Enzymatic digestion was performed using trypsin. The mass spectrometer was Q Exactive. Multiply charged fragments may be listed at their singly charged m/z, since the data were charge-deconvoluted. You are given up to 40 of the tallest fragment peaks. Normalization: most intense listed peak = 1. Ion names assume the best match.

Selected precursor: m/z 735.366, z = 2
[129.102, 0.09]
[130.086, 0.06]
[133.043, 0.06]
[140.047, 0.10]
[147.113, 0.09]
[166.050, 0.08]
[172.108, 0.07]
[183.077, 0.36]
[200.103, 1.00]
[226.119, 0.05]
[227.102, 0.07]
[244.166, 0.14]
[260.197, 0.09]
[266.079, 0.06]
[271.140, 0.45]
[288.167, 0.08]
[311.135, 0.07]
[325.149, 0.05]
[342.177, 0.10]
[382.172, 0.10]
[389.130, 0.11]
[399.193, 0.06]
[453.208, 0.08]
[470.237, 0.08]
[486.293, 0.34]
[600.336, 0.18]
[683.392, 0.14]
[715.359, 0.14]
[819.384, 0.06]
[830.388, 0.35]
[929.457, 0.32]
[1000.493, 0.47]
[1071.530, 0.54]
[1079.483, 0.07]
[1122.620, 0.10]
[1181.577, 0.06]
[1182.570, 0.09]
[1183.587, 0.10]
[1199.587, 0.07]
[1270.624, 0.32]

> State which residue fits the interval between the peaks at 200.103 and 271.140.
Between the peaks lies a gap of 71.037, matching alanine (A), for which the residue mass is 71.037.

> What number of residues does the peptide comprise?
14 amino acid residues.

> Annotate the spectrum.
147.113 = y1 +K; 260.197 = y2 +I; 486.293 = y4 +PE; 600.336 = y5 +N; 715.359 = y6 +D; 830.388 = y7 +D; 929.457 = y8 +V; 1000.493 = y9 +A; 1071.530 = y10 +A; 1199.587 = y11 +Q; 1270.624 = y12 +A; 200.103 = b2 +AQ; 271.140 = b3 +A; 470.237 = b5 +QA; 129.102 = y1-H2O; 130.086 = y1-NH3; 1181.577 = y11-H2O; 1182.570 = y11-NH3; 183.077 = b2-NH3; 382.172 = b4-NH3; 453.208 = b5-NH3; 172.108 = a2; 227.102 = internal-PE; 342.177 = internal-AQAA

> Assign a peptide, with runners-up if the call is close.
AQAQAAVDDNPEIK (prob. 99%)

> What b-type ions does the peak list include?
b2, b3 and b5.

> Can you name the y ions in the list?
y1, y2, y4, y5, y6, y7, y8, y9, y10, y11 and y12.

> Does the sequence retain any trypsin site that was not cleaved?
No.

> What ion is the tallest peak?
m/z 200.103 represents b2, namely the first 2 residues (AQ), charge 1+.